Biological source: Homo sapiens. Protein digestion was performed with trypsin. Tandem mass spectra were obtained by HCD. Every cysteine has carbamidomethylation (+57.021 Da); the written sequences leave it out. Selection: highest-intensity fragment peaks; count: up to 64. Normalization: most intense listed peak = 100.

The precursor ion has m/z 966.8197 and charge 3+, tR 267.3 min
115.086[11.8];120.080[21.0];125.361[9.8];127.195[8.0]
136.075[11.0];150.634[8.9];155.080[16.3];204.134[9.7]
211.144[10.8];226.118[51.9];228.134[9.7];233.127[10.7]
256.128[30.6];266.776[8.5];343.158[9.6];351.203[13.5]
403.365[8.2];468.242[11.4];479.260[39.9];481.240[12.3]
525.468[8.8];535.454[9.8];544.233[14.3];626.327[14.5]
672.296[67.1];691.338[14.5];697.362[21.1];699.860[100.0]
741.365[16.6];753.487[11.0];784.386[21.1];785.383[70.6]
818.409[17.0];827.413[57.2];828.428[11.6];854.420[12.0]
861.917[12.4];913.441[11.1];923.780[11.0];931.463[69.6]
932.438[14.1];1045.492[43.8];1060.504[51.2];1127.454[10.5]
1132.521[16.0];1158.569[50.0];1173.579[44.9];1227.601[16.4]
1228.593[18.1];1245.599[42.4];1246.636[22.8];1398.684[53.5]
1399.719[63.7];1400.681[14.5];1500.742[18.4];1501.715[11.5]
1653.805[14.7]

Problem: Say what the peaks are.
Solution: [(120.080, "immonium F"), (136.075, "immonium Y"), (155.080, "internal-PG"), (204.134, "y2"), (211.144, "b2"), (226.118, "internal-QP"), (256.128, "internal-PGT"), (343.158, "internal-SPGT"), (351.203, "y3"), (468.242, "internal-PQLE"), (479.260, "y5"), (481.240, "internal-PGTPQ"), (626.327, "y6"), (672.296, "internal-PPDAYQ"), (691.338, "y13-NH3 2+"), (697.362, "y7"), (699.860, "y13 2+"), (741.365, "y14-H2O 2+"), (784.386, "y8"), (785.383, "b7"), (818.409, "y16-H2O 2+"), (827.413, "y16 2+"), (861.917, "y17-H2O 2+"), (913.441, "y9-H2O"), (931.463, "y9"), (1045.492, "b9"), (1060.504, "y10"), (1158.569, "b10"), (1173.579, "y11"), (1227.601, "b11-H2O"), (1228.593, "b11-NH3"), (1245.599, "b11"), (1398.684, "y13"), (1500.742, "b14"), (1653.805, "y16")]

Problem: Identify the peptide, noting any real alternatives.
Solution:
1. IPPDAYQPYLSPGTPQLEFSAFGAFGK: 99%

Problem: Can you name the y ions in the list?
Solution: y2, y3, y5, y6, y7, y8, y9, y10, y11, y13 and y16.